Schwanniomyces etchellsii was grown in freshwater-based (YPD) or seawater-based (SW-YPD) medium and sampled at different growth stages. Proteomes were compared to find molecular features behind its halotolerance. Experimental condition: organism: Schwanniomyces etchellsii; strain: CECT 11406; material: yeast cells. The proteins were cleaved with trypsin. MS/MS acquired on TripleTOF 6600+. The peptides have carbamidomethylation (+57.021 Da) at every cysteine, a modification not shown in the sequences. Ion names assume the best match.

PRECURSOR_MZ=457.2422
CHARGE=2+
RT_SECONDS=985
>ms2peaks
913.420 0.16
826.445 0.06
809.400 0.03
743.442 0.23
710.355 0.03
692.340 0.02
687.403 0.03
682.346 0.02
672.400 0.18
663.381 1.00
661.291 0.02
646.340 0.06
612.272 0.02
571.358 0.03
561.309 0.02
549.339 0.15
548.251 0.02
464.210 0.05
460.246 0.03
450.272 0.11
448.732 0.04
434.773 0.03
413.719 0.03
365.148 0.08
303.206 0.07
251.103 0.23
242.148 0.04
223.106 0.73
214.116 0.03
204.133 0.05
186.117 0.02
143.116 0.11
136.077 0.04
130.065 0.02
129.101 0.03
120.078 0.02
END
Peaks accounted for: F immonium 120.08 | y1-H2O+ 129.10 | Y immonium 136.08 | y2+ 204.13 | a2+ 223.11 | b2+ 251.10 | y3+ 303.21 | b3+ 365.15 | y7++ 413.72 | precursor-NH3++ 448.73 | y4+ 450.27 | b4+ 464.21 | y5+ 549.34 | y6+ 663.38 | b6-H2O+ 692.34 | b6+ 710.36 | y7+ 826.45
Proposed peptides:
- SYNVFVGK (confidence 99%)
Modifications: none; Chemical formula: C43H64N10O12; Error: -0.7 ppm; Intensity explained: 71%; Bond coverage: 6 of 7; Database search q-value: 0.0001; Measured neutral mass: 912.470 Da; Order taken from the database: G7-K8